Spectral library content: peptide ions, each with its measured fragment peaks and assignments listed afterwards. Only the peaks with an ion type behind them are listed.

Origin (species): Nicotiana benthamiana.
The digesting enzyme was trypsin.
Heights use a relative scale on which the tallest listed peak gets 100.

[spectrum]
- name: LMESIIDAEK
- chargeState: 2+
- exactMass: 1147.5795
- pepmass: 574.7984
Peak  m/z  abundance  Ion
1  217.134  5  a(2)
2  245.127  8  b(2)
3  276.155  4  y(2)
4  443.195  11  b(4)-H2O
5  461.211  2  b(4)
6  462.213  4  y(4)
7  518.252  3  y(9)(2+)
8  556.278  4  b(5)-H2O
9  688.385  14  y(6)
10  775.419  45  y(7)
11  802.399  3  b(7)
12  855.422  3  b(8)-H2O
13  886.456  9  y(8)-H2O
14  887.433  4  y(8)-NH3
15  904.466  100  y(8)
16  1035.495  15  y(9)
Match confidence: firm